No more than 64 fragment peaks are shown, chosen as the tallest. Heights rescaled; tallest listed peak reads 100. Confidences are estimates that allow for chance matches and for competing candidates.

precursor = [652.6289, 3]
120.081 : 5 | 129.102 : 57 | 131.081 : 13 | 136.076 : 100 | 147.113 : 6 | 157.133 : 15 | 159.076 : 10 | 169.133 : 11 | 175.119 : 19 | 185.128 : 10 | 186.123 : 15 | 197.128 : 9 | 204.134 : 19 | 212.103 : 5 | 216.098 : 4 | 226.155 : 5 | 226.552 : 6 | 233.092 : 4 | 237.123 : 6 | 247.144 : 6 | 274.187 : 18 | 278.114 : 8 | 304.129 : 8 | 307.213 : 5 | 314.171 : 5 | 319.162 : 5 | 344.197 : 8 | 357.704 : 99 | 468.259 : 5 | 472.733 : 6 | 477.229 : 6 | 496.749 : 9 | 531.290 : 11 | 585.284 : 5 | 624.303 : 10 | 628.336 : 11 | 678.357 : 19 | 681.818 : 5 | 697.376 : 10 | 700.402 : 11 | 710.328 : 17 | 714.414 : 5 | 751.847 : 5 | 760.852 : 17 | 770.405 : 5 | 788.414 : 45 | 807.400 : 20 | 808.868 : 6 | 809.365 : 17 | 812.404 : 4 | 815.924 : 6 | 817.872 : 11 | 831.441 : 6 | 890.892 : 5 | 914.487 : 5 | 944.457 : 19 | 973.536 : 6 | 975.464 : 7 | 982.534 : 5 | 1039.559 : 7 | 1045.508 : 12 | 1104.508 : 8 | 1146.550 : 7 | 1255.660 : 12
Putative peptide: GTYNTGDTTTHEFGAEVR (99%)
Mods: none
Theoretical neutral mass: 1954.8657 Da
Error: -0.4 ppm
Matched intensity: 44%
Backbone bonds with an ion: 14 of 17
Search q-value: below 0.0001
Protein match: Uncharacterized protein (Ferpe_1924, H9UEN0)
Protein positions: 181-198
Protein's organism: Fervidobacterium pennivorans
Peptide ends: one end was not made by the enzyme
Fragment ions:
F immonium: 120.081
a2: 131.081
Y immonium: 136.076
b2: 159.076
y1: 175.119
int. NT: 216.098
y2: 274.187
int. YN: 278.114
b3-H2O: 304.129
y8^2: 472.733
y5: 531.290
y11^2: 624.303
y6: 678.357
y12^2: 681.818
y13^2: 710.328
y14-H2O^2: 751.847
y14^2: 760.852
y7: 807.400
y15-H2O^2: 808.868
y15-NH3^2: 809.365
y15^2: 817.872
y16-NH3^2: 890.892
y8: 944.457
y9: 1045.508
y10: 1146.550

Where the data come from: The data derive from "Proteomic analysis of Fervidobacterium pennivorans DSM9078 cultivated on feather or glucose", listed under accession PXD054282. Sample organism: Fervidobacterium pennivorans DSM 9078. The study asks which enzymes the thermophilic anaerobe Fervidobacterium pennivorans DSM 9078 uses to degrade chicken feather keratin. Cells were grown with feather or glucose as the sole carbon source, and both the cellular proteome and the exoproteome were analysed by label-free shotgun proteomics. Experimental condition: strain: DSM 9078; genome: CP003260. Proteins were cut into peptides with trypsin. Recorded on Orbitrap Exploris 480.